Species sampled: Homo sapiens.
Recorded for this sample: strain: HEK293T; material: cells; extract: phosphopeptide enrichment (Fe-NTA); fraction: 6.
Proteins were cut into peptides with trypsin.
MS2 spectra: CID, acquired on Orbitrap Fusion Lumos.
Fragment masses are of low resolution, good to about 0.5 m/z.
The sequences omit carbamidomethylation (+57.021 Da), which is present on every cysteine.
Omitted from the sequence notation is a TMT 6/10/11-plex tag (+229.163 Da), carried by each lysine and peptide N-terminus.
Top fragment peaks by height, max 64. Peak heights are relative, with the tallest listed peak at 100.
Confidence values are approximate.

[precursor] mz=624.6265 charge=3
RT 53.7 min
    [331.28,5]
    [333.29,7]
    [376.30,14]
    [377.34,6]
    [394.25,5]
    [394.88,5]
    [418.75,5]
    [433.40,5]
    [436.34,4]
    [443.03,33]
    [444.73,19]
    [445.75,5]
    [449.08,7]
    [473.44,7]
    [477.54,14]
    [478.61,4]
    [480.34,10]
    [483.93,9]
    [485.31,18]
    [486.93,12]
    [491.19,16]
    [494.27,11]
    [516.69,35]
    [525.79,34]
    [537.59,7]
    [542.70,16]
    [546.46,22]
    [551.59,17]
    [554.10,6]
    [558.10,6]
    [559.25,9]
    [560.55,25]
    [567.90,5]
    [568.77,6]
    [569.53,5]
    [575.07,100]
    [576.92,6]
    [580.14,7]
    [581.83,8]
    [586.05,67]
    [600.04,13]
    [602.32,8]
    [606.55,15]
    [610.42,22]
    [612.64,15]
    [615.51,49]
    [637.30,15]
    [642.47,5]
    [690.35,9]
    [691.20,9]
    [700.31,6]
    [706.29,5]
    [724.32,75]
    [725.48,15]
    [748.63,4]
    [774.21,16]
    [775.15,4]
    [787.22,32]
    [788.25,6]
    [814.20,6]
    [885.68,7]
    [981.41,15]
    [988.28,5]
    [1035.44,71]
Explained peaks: 559.25 is y6, 690.35 is y7 +M, 787.22 is y8 +P, 394.25 is y8^2+, 443.03 is y9^2+ +P, 575.07 is y11^2+ +PS(+79.97), 637.30 is b3 +FPY, 724.32 is b4 +S, 988.28 is b6 +PS(+79.97), 706.29 is b4-H2O, 494.27 is b7-H3PO4^2+, 542.70 is b8-H3PO4^2+, 525.79 is y11-H3PO4^2+ or y10^2+, 725.48 is b4 iso1, 788.25 is y8 iso1
Likeliest peptide: FPYSPS(+79.97)PPMANGAAR 95%
Modified residues: phosphorylation on S6
Molecular formula: C78[13C]4H124N20[15N]O25PS
Theoretical neutral mass: 1870.8640 Da
Mass error: -3.4 ppm
Bond coverage: 6 of 14
Source protein: Transcription factor GATA-6 (GATA6, Q92908)
Position in protein: 263-277
Organism: Homo sapiens
Precursor neutral mass: 1870.858 Da
Order taken from the database: F1-Y3, P5-S6, A10-R15